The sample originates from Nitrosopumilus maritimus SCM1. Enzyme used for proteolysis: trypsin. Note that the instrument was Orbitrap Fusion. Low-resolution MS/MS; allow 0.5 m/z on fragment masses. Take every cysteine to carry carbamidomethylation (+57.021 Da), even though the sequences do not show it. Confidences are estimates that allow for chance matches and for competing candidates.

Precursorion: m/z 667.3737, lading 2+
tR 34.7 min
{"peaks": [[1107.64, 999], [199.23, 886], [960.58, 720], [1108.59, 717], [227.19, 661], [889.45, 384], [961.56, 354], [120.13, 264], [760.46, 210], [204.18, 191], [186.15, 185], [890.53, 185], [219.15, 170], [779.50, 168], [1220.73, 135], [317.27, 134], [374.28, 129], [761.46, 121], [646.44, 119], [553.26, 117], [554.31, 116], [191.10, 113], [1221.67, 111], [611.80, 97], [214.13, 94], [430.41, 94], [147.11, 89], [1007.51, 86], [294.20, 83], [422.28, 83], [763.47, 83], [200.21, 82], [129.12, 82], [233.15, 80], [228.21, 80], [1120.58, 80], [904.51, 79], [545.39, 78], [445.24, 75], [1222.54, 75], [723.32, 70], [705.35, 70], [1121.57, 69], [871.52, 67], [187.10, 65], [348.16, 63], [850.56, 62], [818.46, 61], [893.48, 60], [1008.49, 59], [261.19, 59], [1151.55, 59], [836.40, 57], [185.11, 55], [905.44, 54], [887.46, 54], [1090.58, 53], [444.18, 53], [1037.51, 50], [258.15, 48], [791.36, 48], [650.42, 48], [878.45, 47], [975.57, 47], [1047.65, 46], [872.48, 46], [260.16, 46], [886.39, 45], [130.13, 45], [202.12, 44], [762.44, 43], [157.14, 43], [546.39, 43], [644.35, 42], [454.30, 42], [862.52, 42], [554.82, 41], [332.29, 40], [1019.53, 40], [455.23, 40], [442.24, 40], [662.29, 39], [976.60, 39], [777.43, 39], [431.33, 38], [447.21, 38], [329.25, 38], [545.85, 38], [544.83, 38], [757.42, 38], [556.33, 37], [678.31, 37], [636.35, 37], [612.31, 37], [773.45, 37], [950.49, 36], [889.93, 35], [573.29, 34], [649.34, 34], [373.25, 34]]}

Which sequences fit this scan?
ILFAENTDLLGK
Assignment confidence: almost certain

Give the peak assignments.
Imm-F = 120.13 | y1-H2O = 129.12 | y1 = 147.11 | y2-H2O = 186.15 | a2 = 199.23 | y2 = 204.18 | b2 = 227.19 | y3 = 317.27 | b3 = 374.28 | y4 = 430.41 | y5 = 545.39 | b5-H2O = 556.33 | y6 = 646.44 | y7 = 760.46 | y7 M+1 = 761.46 | y8-H2O = 871.52 | b8-H2O = 886.39 | b8-NH3 = 887.46 | y8 = 889.45 | b8 = 904.51 | b8 M+1 = 905.44 | y9 = 960.58 | y9 M+1 = 961.56 | y10-NH3 = 1090.58 | y10 = 1107.64 | y10 M+1 = 1108.59 | y11 = 1220.73 | y11 M+1 = 1221.67

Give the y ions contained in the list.
y1, y2, y3, y4, y5, y6, y7, y8, y9, y10 and y11.